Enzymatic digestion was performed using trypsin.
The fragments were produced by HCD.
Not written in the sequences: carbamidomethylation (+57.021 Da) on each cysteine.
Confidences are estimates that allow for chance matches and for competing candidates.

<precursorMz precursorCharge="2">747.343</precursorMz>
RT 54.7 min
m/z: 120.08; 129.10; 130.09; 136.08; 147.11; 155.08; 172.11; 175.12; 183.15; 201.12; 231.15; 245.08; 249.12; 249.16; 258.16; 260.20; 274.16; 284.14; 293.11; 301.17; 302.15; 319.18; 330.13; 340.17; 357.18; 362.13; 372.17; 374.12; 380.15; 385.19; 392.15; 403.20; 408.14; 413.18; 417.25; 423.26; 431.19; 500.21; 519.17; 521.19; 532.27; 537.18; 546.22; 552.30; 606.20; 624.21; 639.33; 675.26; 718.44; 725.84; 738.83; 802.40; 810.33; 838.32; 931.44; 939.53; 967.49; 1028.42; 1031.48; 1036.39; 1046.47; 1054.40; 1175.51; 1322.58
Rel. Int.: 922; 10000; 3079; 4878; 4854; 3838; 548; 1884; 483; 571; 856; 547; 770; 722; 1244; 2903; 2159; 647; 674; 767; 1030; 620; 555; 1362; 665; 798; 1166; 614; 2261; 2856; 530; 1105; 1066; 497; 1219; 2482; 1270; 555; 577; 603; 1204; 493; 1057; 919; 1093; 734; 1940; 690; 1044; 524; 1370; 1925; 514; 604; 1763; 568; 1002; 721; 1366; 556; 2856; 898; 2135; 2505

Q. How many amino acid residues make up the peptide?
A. Residues: 11.

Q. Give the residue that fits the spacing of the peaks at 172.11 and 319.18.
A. A gap of 147.07 fits phenylalanine (F), residue mass 147.07.

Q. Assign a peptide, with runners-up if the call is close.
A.
#1 [Carbamyl]-KFEDEYSEYLK (confidence 0.99)

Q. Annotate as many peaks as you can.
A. immonium F 120.08, y(1)-H2O 129.10, y(1)-NH3 130.09, immonium Y 136.08, y(1) 147.11, b(1) 172.11, int(ED) 245.08, y(2) 260.20, int(EY) 293.11, b(2)-H2O 301.17, b(2)-NH3 302.15, b(2) 319.18, int(EYS-H2O) 362.13, int(EDE) 374.12, int(EYS) 380.15, int(FED) 392.15, int(DEY) 408.14, y(3) 423.26, b(3)-NH3 431.19, int(FEDE) 521.19, int(EDEY) 537.18, b(4)-NH3 546.22, y(4) 552.30, y(5) 639.33, b(5)-NH3 675.26, precursor-NH3++ 738.83, y(6) 802.40, b(6)-NH3 838.32, y(7) 931.44, y(8) 1046.47, b(8)-NH3 1054.40, y(9) 1175.51, y(10) 1322.58

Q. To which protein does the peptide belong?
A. Peptidyl-prolyl cis-trans isomerase-like 3 (PPIL3, Q9H2H8), residues 70 to 80.

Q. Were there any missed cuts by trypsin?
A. The missed-cleavage count is 1, with no cut after K1.